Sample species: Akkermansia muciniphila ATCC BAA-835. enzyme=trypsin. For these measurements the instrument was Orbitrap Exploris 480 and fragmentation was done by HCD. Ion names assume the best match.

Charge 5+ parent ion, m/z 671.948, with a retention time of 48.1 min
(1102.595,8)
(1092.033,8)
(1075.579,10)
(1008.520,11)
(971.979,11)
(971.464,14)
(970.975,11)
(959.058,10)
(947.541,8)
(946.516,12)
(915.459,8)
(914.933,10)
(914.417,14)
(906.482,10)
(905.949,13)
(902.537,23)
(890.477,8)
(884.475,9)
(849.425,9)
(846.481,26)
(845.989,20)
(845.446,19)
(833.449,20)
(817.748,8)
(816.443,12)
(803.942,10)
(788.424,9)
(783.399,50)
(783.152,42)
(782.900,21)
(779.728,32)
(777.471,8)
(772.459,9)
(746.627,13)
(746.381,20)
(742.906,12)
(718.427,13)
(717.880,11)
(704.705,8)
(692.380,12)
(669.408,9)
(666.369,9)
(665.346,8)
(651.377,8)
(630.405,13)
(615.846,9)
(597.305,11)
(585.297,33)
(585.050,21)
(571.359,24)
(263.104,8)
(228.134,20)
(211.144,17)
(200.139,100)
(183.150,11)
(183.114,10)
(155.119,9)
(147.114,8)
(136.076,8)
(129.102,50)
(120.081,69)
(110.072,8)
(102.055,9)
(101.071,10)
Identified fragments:
- 147.114: y1 +K
- 788.424: y6
- 845.446: y7 +G
- 1008.520: y8 +Y
- 597.305: y10 2+ +NA
- 849.425: y14 2+
- 905.949: y15 2+ +L
- 779.728: y20 3+
- 817.748: y21 3+ +N
- 200.139: b2 +AK
- 630.405: b6
- 777.471: b7 +F
- 783.399: b21 3+
- 129.102: y1-H2O
- 183.114: b2-NH3
- 101.071: imm(Q)
- 102.055: imm(E)
- 120.081: imm(F)
- 136.076: imm(Y)
Proposed peptide: AKIGLFFQNPEATKLFEEVNAYGEELRNK (probable, 90%)
Molecular formula: C153H235N39O46
Monoisotopic mass: 3354.7248 Da
Matched intensity: 42%
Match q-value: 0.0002
Residues the ladder does not order: A1-K2, I3-F6, P10-K14, F16-V19, N20-A21, E24-N28